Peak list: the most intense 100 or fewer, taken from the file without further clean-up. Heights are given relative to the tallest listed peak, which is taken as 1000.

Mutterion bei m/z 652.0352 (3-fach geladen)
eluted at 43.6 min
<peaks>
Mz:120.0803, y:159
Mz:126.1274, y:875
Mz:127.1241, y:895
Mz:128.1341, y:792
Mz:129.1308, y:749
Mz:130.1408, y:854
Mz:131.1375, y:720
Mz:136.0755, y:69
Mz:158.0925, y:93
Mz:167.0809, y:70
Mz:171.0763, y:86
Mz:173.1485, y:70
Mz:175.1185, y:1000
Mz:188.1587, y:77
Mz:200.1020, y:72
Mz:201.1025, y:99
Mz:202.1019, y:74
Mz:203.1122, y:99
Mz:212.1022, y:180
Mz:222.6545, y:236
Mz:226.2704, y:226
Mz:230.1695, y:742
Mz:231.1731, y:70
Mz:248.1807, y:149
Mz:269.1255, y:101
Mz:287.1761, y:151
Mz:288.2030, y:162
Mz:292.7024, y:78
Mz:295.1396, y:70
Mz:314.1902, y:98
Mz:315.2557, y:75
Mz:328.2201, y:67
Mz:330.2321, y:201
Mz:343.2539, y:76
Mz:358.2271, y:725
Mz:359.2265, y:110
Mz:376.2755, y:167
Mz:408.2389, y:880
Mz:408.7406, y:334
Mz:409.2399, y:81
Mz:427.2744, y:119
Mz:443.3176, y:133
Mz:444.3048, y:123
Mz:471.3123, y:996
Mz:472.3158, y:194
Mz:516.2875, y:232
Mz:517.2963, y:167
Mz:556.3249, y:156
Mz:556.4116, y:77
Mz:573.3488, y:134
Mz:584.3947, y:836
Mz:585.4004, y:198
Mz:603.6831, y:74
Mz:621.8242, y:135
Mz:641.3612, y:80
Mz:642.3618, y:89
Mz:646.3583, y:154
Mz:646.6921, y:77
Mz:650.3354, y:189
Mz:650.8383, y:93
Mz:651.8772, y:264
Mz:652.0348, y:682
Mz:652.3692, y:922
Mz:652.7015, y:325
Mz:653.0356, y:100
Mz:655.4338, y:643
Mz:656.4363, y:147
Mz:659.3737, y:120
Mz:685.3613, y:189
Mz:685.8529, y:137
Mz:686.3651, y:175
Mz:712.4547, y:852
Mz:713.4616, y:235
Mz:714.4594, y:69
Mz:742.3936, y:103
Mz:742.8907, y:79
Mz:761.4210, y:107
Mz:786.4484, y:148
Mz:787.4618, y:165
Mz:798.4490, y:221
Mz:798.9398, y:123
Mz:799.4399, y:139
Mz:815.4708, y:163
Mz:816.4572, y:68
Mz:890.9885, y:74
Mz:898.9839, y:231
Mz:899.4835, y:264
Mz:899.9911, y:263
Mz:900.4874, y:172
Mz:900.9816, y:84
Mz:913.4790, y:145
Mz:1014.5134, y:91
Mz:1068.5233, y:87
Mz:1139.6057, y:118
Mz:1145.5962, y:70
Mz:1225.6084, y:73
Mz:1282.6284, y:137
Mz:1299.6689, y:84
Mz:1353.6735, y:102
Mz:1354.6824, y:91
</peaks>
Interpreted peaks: {"175.12": "y1", "444.30": "y3", "222.65": "y3 2+", "573.35": "y4", "287.18": "y4 2+", "815.47": "y6", "408.24": "y6 2+", "1145.60": "y9", "621.82": "y10 2+", "1299.67": "y11", "650.34": "y11 2+", "685.85": "y12 2+", "742.39": "y13 2+", "798.94": "y14 2+", "358.23": "b1", "471.31": "b2", "584.39": "b3", "655.43": "b4", "712.45": "b5", "1139.61": "b9", "158.09": "y1-NH3", "314.19": "y2-NH3", "427.27": "y3-NH3", "556.32": "y4-NH3", "685.36": "y5-NH3", "798.45": "y6-NH3", "913.48": "y7-NH3", "1014.51": "y8-NH3", "1225.61": "y10-NH3", "1282.63": "y11-NH3", "1353.67": "y12-NH3", "330.23": "a1", "443.32": "a2", "646.36": "prec-NH3 3+", "652.03": "prec 3+", "212.10": "int. PN", "269.13": "int. GPN", "230.17": "intact tag", "126.13": "tag reporter", "127.12": "tag reporter", "128.13": "tag reporter", "129.13": "tag reporter", "130.14": "tag reporter", "131.14": "tag reporter", "231.17": "intact tag M+1", "359.23": "b1 M+1", "408.74": "y6 2+ M+1", "409.24": "y6 2+ M+2", "472.32": "b2 M+1", "585.40": "b3 M+1", "646.69": "prec-NH3 3+ M+1", "650.84": "y11 2+ M+1", "652.37": "prec 3+ M+1", "652.70": "prec 3+ M+2", "653.04": "prec 3+ M+3", "656.44": "b4 M+1", "713.46": "b5 M+1", "714.46": "b5 M+2", "742.89": "y13 2+ M+1", "799.44": "y14 2+ M+1", "1354.68": "y12-NH3 M+1"}
Plausible peptides:
1. [+229.1629]-QLLAGPNTDLEELRR (confidence 99%)
Modifications: a TMT 6/10/11-plex tag on the N-terminus
Formula: C81[13C]4H145N24[15N]O27
Monoisotopic mass: 1953.0846 Da
Precursor error: -0.4 ppm
Bonds covered: 10 of 14
Protein's organism: Homo sapiens
Observed mass: 1953.084 Da

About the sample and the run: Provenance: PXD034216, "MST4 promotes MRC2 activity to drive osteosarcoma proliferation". Origin (species): Homo sapiens. Cell pellets lysed in SDT buffer, FASP trypsin digestion, TMT 6-plex labelling, high-pH reverse-phase fractionation, nanoLC C18 separation, Orbitrap data-dependent top10 HCD acquisition in positive mode. The sample: strain: SaOS-2; material: osteosarcoma cells; tmt mix: MST4 overexpression and empty vector control, three replicates each. Digestion: trypsin. MS/MS on Orbitrap Fusion, fragmentation by HCD.